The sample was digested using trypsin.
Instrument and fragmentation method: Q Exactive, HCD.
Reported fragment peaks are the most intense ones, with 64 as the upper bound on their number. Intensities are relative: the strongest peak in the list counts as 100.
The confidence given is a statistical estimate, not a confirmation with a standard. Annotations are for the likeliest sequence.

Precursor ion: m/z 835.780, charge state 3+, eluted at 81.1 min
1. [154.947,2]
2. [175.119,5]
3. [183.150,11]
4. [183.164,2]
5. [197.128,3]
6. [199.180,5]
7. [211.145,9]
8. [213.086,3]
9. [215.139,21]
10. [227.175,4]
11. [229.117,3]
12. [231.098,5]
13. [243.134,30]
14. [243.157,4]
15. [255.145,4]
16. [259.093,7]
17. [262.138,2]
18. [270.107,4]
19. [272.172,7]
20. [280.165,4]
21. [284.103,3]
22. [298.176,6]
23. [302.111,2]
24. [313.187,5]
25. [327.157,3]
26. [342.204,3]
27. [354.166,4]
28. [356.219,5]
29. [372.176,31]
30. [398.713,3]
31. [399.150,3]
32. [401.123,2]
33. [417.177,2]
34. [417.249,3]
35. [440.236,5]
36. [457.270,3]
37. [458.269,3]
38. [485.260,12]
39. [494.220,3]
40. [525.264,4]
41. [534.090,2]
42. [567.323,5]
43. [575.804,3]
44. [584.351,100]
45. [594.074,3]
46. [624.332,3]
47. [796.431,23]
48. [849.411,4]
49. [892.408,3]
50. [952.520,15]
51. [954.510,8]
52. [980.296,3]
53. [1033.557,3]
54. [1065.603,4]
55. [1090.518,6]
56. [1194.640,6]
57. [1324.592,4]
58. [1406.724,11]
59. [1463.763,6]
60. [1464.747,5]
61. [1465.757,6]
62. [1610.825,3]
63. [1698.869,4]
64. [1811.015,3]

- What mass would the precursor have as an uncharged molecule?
  Computed: 2504.318 Da. Method: (m/z − 1.00728) × 3.

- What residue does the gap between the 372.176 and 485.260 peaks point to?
  Subtraction gives 113.084, which matches the residue mass of leucine or isoleucine (L/I) (113.084).

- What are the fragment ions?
  y1 +R at 175.12, y2 +P at 272.17, y5 +PSK at 584.35, y7 +PD at 796.43, y9 +GV at 952.52, y10 +L at 1065.60, y11 +E at 1194.64, y13 +PD at 1406.72, b2 +LE at 243.13, b3 +E at 372.18, b4 +L at 485.26, b15 at 1610.83, y2-NH3 at 255.15, y5-NH3 at 567.32, b3-H2O at 354.17, a2 at 215.14, internal-LP-CO at 183.15, internal-VP at 197.13, internal-LL-CO at 199.18, internal-LP at 211.15, internal-PD at 213.09, internal-LL at 227.18, internal-EE-CO at 231.10, internal-EE at 259.09, internal-GPD at 270.11, internal-PLS-H2O at 280.17, internal-PLS at 298.18, internal-PSK at 313.19, internal-ELL at 356.22, internal-GPDE at 399.15, internal-FGPD at 417.18, internal-PDPSK at 525.26

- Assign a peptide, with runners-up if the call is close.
  LEELLPLSFGPDELGVPDPSKPR (0.99)

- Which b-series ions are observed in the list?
  b2, b3, b4 and b15.